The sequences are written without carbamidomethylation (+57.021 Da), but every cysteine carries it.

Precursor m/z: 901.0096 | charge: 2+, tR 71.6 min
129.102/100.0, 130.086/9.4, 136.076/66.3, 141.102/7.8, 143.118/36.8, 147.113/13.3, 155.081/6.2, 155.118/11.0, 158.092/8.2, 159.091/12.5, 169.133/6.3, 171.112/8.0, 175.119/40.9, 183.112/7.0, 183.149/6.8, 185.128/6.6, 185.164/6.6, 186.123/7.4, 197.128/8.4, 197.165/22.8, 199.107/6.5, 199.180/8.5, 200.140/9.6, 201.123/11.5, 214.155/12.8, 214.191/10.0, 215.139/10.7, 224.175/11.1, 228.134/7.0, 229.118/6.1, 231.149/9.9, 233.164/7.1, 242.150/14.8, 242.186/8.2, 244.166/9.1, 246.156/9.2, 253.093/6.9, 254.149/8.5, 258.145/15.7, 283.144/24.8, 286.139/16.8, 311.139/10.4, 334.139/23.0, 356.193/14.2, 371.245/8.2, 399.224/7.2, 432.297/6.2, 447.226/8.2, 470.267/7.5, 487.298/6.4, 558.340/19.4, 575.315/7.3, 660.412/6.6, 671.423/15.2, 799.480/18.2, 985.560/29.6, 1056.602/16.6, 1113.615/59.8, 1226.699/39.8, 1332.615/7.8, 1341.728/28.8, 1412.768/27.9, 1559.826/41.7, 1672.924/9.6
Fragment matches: [(175.119, "y1 +R"), (246.156, "y2 +A"), (487.298, "y4 +QL"), (558.340, "y5 +A"), (671.423, "y6 +I"), (799.480, "y7 +Q"), (985.560, "y8 +W"), (1056.602, "y9 +A"), (1113.615, "y10 +G"), (1226.699, "y11 +L"), (1341.728, "y12 +D"), (1412.768, "y13 +A"), (1559.826, "y14 +F"), (1672.924, "y15 +I"), (242.186, "b2 +KI"), (575.315, "b5 +FAD"), (158.092, "y1-NH3"), (470.267, "y4-NH3"), (224.175, "b2-H2O"), (371.245, "b3-H2O"), (214.191, "a2"), (143.118, "internal-LG-CO"), (171.112, "internal-LG"), (185.128, "internal-IA"), (201.123, "internal-DL-CO"), (214.155, "internal-QI-CO"), (229.118, "internal-DL"), (242.150, "internal-QI"), (286.139, "internal-DLG"), (334.139, "internal-FAD"), (447.226, "internal-IFAD"), (159.091, "immonium W")]
ID: KIFADLGAWQIAQLAR
Est. probability: 99%
Competing matches: none
PTMs: none | Calculated mass: 1800.0046 Da | Error: +0.0 ppm | Bond coverage: 14 of 15 | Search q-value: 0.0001 | Taxon: Escherichia coli | Neutral mass: 1800.005 Da | Stretches of unproven order: Q13-L14

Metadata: Organism: Escherichia coli. The peptides come from proteins digested with trypsin. Acquired on Q Exactive with HCD.